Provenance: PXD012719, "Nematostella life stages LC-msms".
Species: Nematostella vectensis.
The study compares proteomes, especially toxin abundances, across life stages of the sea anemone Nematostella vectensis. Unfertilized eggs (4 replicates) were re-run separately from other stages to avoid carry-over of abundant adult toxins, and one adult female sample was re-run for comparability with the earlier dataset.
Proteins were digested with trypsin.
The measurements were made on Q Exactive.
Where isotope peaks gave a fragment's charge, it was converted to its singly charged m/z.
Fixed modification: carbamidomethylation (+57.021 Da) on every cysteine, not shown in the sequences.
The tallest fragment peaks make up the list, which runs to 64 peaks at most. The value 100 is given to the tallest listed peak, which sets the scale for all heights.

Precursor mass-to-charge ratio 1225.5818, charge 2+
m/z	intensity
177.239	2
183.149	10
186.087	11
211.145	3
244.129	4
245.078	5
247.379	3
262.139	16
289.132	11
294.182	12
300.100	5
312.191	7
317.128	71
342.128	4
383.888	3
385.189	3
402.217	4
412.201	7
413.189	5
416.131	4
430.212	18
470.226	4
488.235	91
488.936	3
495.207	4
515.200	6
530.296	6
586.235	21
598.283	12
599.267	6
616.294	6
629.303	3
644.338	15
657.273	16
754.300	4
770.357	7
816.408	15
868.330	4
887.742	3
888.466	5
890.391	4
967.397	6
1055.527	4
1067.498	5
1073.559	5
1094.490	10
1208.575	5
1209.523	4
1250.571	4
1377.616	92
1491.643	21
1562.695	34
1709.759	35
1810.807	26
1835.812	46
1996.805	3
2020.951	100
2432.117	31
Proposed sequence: QGMLPLTFANPADYDSIQPEDK
Posterior probability: 99%
Modifications: none | Chemical formula: C108H164N26O37S | Explained intensity: 75% | Bond coverage: 13 of 21 | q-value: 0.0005 | Protein: aconitate hydratase (NEMVEDRAFT_v1g179073, A7RKR4) | Protein positions: 605-626 | Protein's organism: Nematostella vectensis | Observed mass: 2449.149 Da
Interpreted peaks:
177.239	2	n/a
183.149	10	int. LP-CO
186.087	11	b2
211.145	3	int. LP
244.129	4	y2-H2O
245.078	5	int. ED
247.379	3	n/a
262.139	16	y2
289.132	11	a3
294.182	12	int. PLT-H2O
300.100	5	b3-NH3
312.191	7	int. PLT
317.128	71	b3
342.128	4	int. PED
383.888	3	n/a
385.189	3	n/a
402.217	4	a4
412.201	7	b4-H2O
413.189	5	b4-NH3
416.131	4	n/a
430.212	18	b4
470.226	4	y4-H2O
488.235	91	y4
488.936	3	n/a
495.207	4	n/a
515.200	6	n/a
530.296	6	int. PLTFA
586.235	21	n/a
598.283	12	y5-H2O
599.267	6	y5-NH3
616.294	6	y5
629.303	3	n/a
644.338	15	int. PLTFAN
657.273	16	n/a
754.300	4	n/a
770.357	7	n/a
816.408	15	y7
868.330	4	n/a
887.742	3	n/a
888.466	5	b8
890.391	4	n/a
967.397	6	n/a
1055.527	4	b10-H2O
1067.498	5	n/a
1073.559	5	n/a
1094.490	10	y9
1208.575	5	n/a
1209.523	4	y10
1250.571	4	n/a
1377.616	92	y12
1491.643	21	n/a
1562.695	34	y14
1709.759	35	y15
1810.807	26	y16
1835.812	46	n/a
1996.805	3	n/a
2020.951	100	y18
2432.117	31	n/a